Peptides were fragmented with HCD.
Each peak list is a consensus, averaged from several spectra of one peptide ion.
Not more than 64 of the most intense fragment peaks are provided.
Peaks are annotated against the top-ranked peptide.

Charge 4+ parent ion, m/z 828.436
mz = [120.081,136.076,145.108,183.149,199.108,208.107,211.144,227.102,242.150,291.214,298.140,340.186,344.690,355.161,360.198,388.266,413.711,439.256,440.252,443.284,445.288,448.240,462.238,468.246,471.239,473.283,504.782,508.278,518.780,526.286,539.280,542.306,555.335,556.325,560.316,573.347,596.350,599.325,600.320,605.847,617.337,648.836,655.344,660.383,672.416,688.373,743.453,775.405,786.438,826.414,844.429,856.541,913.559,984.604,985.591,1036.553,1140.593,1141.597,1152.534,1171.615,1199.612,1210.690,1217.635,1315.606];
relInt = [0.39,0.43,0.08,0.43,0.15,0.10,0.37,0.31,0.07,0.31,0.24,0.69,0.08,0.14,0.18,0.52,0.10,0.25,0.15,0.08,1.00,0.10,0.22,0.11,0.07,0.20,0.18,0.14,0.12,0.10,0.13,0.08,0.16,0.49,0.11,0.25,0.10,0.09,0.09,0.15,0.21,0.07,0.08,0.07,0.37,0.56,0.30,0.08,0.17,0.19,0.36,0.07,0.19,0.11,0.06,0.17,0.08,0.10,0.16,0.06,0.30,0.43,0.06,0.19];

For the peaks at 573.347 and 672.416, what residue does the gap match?
The separation is 99.069, consistent with valine (V) at residue mass 99.068.

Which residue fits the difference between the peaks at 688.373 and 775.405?
Delta = 87.032; match: serine (S) (residue mass 87.032).

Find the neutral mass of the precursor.
The value is 3309.715 Da, the product of (m/z − 1.00728) and 4.

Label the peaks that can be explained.
291.214 y1 +K(itraq4); 388.266 y2 +P; 445.288 y3 +G; 573.347 y4 +Q; 672.416 y5 +V; 743.453 y6 +A; 856.541 y7 +L; 913.559 y8 +G; 1210.690 y11 +PEA; 605.847 y11^2; 360.198 b3 +(itraq4)-GSA; 473.283 b4 +L; 560.316 b5 +S; 617.337 b6 +G; 688.373 b7 +A; 775.405 b8 +S; 1152.534 b11 +S(ph)PL; 1315.606 b12 +Y; 555.335 y4-H2O; 556.325 y4-NH3; 542.306 b5-H2O; 599.325 b6-H2O; 844.429 b9-H3PO4; 1217.635 b12-H3PO4; 660.383 a7; 183.149 int PL-CO; 199.108 int PE-CO; 211.144 int PL; 227.102 int PE; 242.150 int AGL; 298.140 int PEA; 340.186 int PLE; 355.161 int PEAG; 439.256 int PLEV; 468.246 int PEAGL; 526.286 int PLEVS; 539.280 int PEAGLA; 120.081 Imm-F; 136.076 Imm-Y; 145.108 whole tag; 440.252 int PLEV iso1

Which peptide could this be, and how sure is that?
(itraq4)-GSALSGASS(ph)PLYPLEVSFLPEAGLAVQGPK(itraq4) (probable, 95%)

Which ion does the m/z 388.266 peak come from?
m/z 388.266 is assigned as y2, that is, the last 2 residues (PK), charge 1+.

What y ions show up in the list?
y1, y2, y3, y4, y5, y6, y7, y8 and y11.